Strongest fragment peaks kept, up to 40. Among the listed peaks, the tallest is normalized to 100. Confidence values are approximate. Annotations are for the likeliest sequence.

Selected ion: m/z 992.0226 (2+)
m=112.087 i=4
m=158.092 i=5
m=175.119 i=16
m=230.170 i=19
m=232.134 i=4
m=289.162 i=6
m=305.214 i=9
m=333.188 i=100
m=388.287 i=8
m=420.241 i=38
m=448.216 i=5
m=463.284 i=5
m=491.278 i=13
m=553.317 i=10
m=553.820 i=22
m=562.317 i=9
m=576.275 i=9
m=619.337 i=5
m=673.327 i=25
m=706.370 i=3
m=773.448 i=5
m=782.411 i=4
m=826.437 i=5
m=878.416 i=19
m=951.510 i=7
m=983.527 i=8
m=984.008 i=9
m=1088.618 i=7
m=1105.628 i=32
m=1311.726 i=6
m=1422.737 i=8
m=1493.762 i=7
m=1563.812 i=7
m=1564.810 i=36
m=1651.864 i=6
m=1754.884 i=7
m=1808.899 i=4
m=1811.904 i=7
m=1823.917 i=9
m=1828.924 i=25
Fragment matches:
* 175.12 = y1 +R
* 333.19 = y3 +TG
* 448.22 = y4 +D
* 576.28 = y6 +GA
* 673.33 = y7 +P
* 1105.63 = y8 +K[TMTpro]
* 553.32 = y8++
* 1563.81 = y14
* 782.41 = y14++
* 420.24 = b1 +[TMTpro]-D
* 491.28 = b2 +A
* 562.32 = b3 +A
* 619.34 = b4 +G
* 706.37 = b5 +S
* 878.42 = b7 +GD
* 158.09 = y1-NH3
* 463.28 = a2
* 112.09 = imm(R-NH3)
* 305.21 = cleaved tag
Possible identities:
  [TMTpro]-DAAGSGDK[TMTpro]PGADTGR, confident
Mods: a TMTpro tag on the N-terminus and a TMTpro tag on K8 | Theoretical neutral mass: 1982.0314 Da | Error: -0.4 ppm | Explained intensity: 60% | Backbone bonds with an ion: 11 of 14 | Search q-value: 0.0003 | Source protein: Large ribosomal subunit protein mL53 (MRPL53, Q96EL3) | Position in protein: 98-112 | Protein's organism: Homo sapiens | Precursor neutral mass: 1982.031 Da | Stretches of unproven order: G6-D7, G10-A11, T13-G14

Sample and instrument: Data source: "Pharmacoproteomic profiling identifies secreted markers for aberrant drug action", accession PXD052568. Sample source (organism): Homo sapiens. Digestion enzyme: trypsin.